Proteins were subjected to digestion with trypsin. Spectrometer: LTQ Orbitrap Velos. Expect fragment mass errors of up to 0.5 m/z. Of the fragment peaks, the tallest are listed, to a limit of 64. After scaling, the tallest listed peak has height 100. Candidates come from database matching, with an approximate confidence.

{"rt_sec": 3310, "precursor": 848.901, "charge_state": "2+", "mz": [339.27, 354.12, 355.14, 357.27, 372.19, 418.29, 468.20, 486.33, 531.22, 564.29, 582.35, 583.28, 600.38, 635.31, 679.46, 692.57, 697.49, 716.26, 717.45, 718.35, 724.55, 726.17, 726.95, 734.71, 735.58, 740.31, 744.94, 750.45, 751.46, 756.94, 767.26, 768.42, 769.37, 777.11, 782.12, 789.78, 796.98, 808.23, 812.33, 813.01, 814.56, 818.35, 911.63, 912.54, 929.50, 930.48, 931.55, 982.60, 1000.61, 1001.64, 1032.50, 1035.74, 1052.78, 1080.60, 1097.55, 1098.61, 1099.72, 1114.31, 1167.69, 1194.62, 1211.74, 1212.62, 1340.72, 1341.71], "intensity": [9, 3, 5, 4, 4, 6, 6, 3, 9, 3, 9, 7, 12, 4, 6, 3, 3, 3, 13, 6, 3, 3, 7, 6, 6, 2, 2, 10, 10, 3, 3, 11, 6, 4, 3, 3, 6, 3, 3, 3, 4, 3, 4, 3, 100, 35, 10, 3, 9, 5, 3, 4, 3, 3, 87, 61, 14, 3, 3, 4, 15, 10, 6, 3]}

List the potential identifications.
1) EVQENPAPDWLNER, probability 0.99

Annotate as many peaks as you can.
418.29 → y3
531.22 → y4
717.45 → y5
929.50 → y7
1000.61 → y8
1097.55 → y9
1211.74 → y10
1340.72 → y11
357.27 → b3
486.33 → b4
600.38 → b5
697.49 → b6
768.42 → b7
982.60 → y8-H2O
1080.60 → y9-NH3
1194.62 → y10-NH3
339.27 → b3-H2O
468.20 → b4-H2O
582.35 → b5-H2O
679.46 → b6-H2O
750.45 → b7-H2O
718.35 → y5 isotope
769.37 → b7 isotope
930.48 → y7 isotope
1001.64 → y8 isotope
1098.61 → y9 isotope
1212.62 → y10 isotope
1341.71 → y11 isotope

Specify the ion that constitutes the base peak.
m/z 929.50 corresponds to y7, i.e. the last 7 residues (PDWLNER), charge 1+.

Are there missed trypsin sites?
No.

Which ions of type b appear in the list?
b3, b4, b5, b6 and b7.

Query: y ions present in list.
y3, y4, y5, y7, y8, y9, y10 and y11.